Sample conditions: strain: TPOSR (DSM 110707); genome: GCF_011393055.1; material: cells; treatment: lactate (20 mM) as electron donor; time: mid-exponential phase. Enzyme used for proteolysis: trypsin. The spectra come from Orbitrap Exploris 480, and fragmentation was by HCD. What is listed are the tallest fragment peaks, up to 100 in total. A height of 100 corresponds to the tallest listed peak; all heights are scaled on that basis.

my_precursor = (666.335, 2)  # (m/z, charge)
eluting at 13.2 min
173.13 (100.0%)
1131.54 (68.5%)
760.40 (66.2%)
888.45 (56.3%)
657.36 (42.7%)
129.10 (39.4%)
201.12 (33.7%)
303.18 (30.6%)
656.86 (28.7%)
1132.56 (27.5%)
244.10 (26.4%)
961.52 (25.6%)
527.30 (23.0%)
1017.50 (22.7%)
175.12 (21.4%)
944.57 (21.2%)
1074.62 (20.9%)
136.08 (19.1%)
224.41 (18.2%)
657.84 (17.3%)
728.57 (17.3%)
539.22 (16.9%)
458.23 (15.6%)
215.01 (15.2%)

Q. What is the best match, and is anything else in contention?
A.
1. TVNEQTENIGAR [99%]

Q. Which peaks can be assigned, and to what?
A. a2 (173.13), y1 (175.12), b2 (201.12), int(NE) (244.10), y3 (303.18), int(TENI) (458.23), y7 (760.40), y8 (888.45), y9 (1017.50), y10 (1131.54)

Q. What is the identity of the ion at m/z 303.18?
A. m/z 303.18 is labelled y3, which refers to the last 3 residues (GAR), charge 1+.

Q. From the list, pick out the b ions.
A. b2.

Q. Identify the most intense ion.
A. m/z 173.13 is a2: the first 2 residues (TV), charge 1+, minus CO.